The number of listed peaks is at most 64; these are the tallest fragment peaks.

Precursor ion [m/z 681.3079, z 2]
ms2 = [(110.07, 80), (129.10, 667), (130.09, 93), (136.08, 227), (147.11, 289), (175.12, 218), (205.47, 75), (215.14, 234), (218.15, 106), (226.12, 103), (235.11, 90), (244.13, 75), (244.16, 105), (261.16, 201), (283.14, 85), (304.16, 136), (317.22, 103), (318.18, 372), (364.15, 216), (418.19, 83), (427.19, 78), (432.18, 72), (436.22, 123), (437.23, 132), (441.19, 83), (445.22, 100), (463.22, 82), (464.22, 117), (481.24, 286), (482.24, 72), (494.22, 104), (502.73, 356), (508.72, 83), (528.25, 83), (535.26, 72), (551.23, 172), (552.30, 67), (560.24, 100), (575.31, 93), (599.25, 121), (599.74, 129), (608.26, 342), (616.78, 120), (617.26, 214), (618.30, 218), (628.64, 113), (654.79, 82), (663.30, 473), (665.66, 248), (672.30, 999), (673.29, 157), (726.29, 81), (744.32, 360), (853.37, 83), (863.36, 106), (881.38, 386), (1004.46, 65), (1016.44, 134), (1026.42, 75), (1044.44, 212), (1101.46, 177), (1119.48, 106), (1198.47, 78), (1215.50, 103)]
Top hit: ELDDRDHYGNK
Estimated confidence: 99%
Formula: C56H84N18O22; Calculated monoisotopic mass: 1360.6008 Da; Precursor mass error: +0.4 ppm; Share of listed intensity explained: 70%; From protein: DNA-directed RNA polymerase II subunit RPB2 (POLR2B, P30876); Residues: 381-391; Taxon: Homo sapiens; Observed mass: 1360.601 Da; Order not shown by the fragments: R5-D6
Ions assigned: 147.11: y1, 261.16: y2, 318.18: y3, 481.24: y4, 618.30: y5, 445.22: y7(2+), 1004.46: y8, 502.73: y8(2+), 1119.48: y9, 560.24: y9(2+), 616.78: y10(2+), 744.32: b6, 881.38: b7, 441.19: b7(2+), 1044.44: b8, 1101.46: b9, 551.23: b9(2+), 1215.50: b10, 608.26: b10(2+), 129.10: y1-H2O, 130.09: y1-NH3, 244.13: y2-NH3, 464.22: y4-NH3, 494.22: y8-NH3(2+), 726.29: b6-H2O, 364.15: b6-NH3(2+), 863.36: b7-H2O, 432.18: b7-H2O(2+), 1026.42: b8-H2O, 1198.47: b10-NH3, 599.25: b10-H2O(2+), 599.74: b10-NH3(2+), 215.14: a2, 1016.44: a8, 672.30: precursor-H2O(2+), 110.07: Imm-H, 136.08: Imm-Y

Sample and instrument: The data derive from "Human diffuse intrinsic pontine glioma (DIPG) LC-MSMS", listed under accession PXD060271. The sample originates from Homo sapiens. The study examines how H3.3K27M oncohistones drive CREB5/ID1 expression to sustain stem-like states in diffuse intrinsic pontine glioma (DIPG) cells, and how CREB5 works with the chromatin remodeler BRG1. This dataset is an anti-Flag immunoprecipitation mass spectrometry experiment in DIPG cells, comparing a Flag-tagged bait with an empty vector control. Protease used: trypsin. Instrument: Q Exactive HF; fragmentation: HCD.